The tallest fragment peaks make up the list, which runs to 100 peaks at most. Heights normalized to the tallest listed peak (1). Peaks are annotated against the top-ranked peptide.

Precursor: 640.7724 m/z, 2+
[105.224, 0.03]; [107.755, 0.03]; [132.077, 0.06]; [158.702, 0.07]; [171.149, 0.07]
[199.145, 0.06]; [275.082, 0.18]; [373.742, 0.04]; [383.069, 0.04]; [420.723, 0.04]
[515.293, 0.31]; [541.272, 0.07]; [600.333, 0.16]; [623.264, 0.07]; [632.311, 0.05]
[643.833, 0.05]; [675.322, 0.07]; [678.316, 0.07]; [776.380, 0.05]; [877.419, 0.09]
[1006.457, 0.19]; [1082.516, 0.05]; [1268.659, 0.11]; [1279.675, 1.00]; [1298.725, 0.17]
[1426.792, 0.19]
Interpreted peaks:
| m/z | ion |
|---|---|
| 515.293 | y(5)+ |
| 1006.457 | y(9)+ |
| 275.082 | b(2)+ |
| 877.419 | y(8)+ |
| 675.322 | y(6)+ |
| 776.380 | y(7)+ |
Match: NC(+57.02)ETTC(+57.02)PSGVR
How sure: confident, 99%
Other contenders: none
Calculated mass: 1279.5285 Da | Share of listed intensity explained: 27% | Organism: Escherichia coli | Order not shown by the fragments: N1-C2, P7-R11

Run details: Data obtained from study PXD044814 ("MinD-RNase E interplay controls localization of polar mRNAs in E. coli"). The biological material was derived from Escherichia coli. Conditions of this sample: strain: chi1488 (minicell-producing); material: minicells (cell poles); extract: anti-GFP pull-down of MS2-GFP-bound RNA, on-bead tryptic digest. Digestion of the proteins employed trypsin. Spectrometer: Q Exactive Plus. Processing: isotope clusters collapsed and converted to charge 1; other peaks left as measured.